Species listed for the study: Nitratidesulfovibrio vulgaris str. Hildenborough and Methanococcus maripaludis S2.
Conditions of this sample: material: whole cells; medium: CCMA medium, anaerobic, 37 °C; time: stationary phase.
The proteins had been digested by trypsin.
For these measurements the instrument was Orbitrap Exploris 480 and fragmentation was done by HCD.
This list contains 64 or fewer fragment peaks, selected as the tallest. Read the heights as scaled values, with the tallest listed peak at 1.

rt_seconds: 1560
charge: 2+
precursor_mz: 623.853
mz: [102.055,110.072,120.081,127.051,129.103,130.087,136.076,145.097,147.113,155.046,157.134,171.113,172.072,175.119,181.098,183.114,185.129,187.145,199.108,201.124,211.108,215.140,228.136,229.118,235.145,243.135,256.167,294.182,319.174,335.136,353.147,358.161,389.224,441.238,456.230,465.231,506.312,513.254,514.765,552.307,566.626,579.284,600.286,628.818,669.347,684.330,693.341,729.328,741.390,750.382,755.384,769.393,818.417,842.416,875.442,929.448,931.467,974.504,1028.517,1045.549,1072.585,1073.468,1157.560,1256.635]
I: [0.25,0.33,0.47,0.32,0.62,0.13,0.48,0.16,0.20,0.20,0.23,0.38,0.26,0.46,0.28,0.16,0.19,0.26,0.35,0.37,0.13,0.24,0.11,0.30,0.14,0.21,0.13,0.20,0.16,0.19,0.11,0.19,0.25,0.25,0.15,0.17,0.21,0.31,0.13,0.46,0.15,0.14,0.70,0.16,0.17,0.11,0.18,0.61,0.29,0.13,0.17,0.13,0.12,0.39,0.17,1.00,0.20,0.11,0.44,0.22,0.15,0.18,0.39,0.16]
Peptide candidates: {"ALAVDRDLFAR": "99%"}
Elemental formula: C55H91N17O16; Intensity explained: 17%; Bond coverage: 5 of 10; Protein: Methylenetetrahydrofolate--tRNA-(uracil-5-)-methyltransferase TrmFO (trmFO, Q729K0); Organism: Nitratidesulfovibrio vulgaris; Observed mass: 1245.691 Da
Fragment ions:
120.081: imm F
157.134: a2
175.119: y1
185.129: b2
256.167: b3
389.224: y6^2+
506.312: y4
741.390: b7
875.442: y7-17
974.504: y8-17
1045.549: y9-17
1072.585: b10
Probable co-eluting peptide: GNPTIEVEVSLESGHSGR, 3+, precursor 623.31. Ions: b2 172.072, y3 319.174, y5 513.254, y6 600.286, y7 729.328, y8 842.416, y9 929.448, y10 1028.517, y11 1157.560, y12 1256.635